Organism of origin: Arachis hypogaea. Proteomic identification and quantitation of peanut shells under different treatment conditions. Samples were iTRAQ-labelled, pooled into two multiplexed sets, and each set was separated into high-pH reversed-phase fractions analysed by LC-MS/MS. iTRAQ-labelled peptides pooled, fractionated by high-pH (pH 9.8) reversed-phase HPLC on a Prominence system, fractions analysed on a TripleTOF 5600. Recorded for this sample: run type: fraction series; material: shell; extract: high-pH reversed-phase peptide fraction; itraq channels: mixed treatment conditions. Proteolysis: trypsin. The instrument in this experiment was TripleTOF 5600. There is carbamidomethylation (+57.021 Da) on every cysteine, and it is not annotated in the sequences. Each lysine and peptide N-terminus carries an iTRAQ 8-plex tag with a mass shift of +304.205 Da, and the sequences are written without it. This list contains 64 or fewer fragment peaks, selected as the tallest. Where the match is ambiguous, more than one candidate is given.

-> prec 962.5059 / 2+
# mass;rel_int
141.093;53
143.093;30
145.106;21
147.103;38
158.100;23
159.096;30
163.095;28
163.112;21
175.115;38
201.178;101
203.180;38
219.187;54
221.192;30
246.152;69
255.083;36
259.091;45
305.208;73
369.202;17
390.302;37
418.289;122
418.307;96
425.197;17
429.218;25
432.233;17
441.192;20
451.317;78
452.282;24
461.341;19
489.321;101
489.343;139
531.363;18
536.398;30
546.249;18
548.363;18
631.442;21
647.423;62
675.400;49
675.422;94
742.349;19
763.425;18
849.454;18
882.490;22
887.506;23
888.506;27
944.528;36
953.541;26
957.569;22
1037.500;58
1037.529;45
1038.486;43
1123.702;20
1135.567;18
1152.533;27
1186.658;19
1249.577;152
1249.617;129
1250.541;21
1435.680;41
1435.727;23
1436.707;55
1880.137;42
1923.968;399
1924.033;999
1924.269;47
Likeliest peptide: LAWPDAQQFMGEAR (prob. 0.90)
Modifications: only the fixed ones
Chemical formula: C79[13C]7H130N23[15N]O24S
Monoisotopic mass: 1922.9616 Da
Error: +18.5 ppm
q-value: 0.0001
Neutral mass: 1922.997 Da
Order taken from the database: A6-M10, G11-R14
Annotated peaks: y11 (1249.577), b2 (489.343), b1 (418.307), b3 (675.422), a3 (647.423), y9 (1037.500), y12 (1435.680), a1 (390.302), imm(W) (159.096), y10 (1152.533), b5 (887.506), a2 (461.341), y5-NH3 (546.249), y4 (432.233)